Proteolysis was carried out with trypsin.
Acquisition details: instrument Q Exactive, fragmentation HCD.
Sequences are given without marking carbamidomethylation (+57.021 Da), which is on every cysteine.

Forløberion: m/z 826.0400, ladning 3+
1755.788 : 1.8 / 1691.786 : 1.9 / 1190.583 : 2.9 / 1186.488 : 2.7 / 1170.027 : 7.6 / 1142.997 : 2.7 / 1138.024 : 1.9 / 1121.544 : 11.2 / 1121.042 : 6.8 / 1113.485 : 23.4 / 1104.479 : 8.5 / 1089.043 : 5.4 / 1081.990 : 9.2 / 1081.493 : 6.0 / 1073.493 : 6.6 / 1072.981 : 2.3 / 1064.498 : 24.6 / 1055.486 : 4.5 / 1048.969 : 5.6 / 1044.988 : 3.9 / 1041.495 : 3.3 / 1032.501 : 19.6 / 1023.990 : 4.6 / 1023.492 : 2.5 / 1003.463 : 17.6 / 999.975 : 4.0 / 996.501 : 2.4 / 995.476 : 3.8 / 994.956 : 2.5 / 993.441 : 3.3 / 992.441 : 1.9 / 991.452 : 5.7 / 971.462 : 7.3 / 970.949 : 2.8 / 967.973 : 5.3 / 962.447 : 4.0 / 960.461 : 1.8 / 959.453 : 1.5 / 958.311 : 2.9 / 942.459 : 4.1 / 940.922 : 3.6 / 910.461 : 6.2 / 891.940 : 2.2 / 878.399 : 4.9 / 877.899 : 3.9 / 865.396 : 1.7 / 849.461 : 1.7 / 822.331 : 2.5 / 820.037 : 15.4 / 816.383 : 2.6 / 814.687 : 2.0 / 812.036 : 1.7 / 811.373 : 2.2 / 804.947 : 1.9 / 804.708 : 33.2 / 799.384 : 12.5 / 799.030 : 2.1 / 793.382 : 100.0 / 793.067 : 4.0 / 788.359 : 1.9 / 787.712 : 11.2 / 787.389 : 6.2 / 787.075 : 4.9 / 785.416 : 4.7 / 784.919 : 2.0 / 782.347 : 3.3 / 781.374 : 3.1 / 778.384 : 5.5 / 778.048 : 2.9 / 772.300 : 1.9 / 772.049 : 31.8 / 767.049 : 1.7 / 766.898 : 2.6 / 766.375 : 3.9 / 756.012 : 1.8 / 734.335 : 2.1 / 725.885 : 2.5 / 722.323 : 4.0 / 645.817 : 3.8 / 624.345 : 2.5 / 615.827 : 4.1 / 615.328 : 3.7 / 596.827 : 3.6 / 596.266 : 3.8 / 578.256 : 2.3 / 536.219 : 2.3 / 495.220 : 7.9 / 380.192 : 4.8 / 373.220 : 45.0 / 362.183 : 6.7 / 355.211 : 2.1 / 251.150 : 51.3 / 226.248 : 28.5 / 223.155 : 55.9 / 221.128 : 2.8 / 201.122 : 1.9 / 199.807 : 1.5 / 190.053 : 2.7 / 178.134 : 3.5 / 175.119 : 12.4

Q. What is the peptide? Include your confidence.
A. HIEDTWM[Oxidation]QELNANRPAT[Phospho]PTR
Confidence: 99%

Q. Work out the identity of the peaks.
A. 175.119 (y1 +R), 373.220 (y3 +PT), 722.323 (y6 +PAT[Phospho]), 645.817 (y11++), 940.922 (y15++), 991.452 (y16++ +T), 1048.969 (y17++ +D), 1113.485 (y18++ +E), 1170.027 (y19++ +I), 251.150 (b2 +HI), 380.192 (b3 +E), 495.220 (b4 +D), 596.266 (b5 +T), 782.347 (b6 +W), 1186.488 (b9 +M[Oxidation]QE), 877.899 (b14++), 355.211 (y3-H2O), 536.219 (y4-H2O), 624.345 (y6-H3PO4), 596.827 (y11-H3PO4++), 891.940 (y15-H3PO4++), 942.459 (y16-H3PO4++), 959.453 (y16-CH4SO++), 999.975 (y17-H3PO4++), 1064.498 (y18-H3PO4++), 1081.493 (y18-CH4SO++), 1104.479 (y18-H2O++), 1121.042 (y19-H3PO4++), 1138.024 (y19-CH4SO++), 362.183 (b3-H2O), 578.256 (b5-H2O), 993.441 (b8-CH4SO), 1003.463 (b17-H3PO4++), 1142.997 (b19-NH3++), 223.155 (a2), 793.382 (prec-H3PO4+++), 804.708 (prec-CH4SO+++), 820.037 (prec-H2O+++), 878.399 (b14++ 13C), 1081.990 (y18-CH4SO++ 13C), 1121.544 (y19-H3PO4++ 13C)

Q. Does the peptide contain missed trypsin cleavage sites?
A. It has none.

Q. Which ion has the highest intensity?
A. The m/z 793.382 peak is prec-H3PO4+++, meaning the whole peptide after loss of phosphoric acid.

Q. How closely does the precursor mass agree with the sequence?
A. The calculated m/z is 826.0407, so the error is -0.8 ppm.